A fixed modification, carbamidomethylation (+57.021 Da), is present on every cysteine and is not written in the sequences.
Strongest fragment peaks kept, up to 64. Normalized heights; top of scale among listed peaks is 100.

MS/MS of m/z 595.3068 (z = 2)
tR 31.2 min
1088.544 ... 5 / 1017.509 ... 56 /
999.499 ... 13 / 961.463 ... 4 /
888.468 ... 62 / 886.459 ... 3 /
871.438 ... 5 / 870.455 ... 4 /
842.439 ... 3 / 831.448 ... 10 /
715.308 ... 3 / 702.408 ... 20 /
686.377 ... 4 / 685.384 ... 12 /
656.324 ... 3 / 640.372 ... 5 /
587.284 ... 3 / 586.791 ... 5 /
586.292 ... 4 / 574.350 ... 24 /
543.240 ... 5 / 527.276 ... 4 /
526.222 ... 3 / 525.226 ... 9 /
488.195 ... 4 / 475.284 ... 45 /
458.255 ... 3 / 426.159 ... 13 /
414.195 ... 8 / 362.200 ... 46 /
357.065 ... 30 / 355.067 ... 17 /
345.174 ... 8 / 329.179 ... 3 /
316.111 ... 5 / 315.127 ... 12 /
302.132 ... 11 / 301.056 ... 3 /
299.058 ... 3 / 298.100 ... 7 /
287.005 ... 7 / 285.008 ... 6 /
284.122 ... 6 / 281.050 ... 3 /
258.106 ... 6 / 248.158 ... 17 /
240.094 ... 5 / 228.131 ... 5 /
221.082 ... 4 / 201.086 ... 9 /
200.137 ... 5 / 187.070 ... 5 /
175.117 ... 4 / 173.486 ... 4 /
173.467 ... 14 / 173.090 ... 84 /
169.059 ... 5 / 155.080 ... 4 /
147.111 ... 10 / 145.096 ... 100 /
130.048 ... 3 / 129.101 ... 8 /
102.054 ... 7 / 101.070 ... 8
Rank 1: TAEGEQVINTK
Reliability: 0.99
Modifications: none
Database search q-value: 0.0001
Residues whose order the peaks leave open: none
Assigned peaks: 101.070 -> immonium Q; 102.054 -> immonium E; 129.101 -> y1-18; 145.096 -> a2; 147.111 -> y1; 155.080 -> b2-18; 169.059 -> EG-18 internal; 173.090 -> b2; 187.070 -> EG internal; 200.137 -> QV-28 internal; 201.086 -> AE internal; 228.131 -> QV internal; 240.094 -> EQ-18 internal; 248.158 -> y2; 258.106 -> EQ internal; 284.122 -> b3-18; 298.100 -> EGE-18 internal; 302.132 -> b3; 315.127 -> GEQ internal; 316.111 -> EGE internal; 329.179 -> INT internal; 345.174 -> y3-17; 362.200 -> y3; 414.195 -> GEQV internal; 458.255 -> y4-17; 475.284 -> y4; 488.195 -> b5; 574.350 -> y5; 586.292 -> prec-18^2+; 586.791 -> prec-17^2+; 685.384 -> y6-17; 702.408 -> y6; 831.448 -> y7; 870.455 -> y8-18; 871.438 -> y8-17; 888.468 -> y8; 999.499 -> y9-18; 1017.509 -> y9; 1088.544 -> y10

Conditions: The biological material was derived from Labeo rohita. Conditions of this sample: material: intestine tissue; treatment: vehicle (PBS injection); time: 48 hours post infection. The protease used was trypsin. Recorded with HCD fragmentation (instrument: Orbitrap Fusion).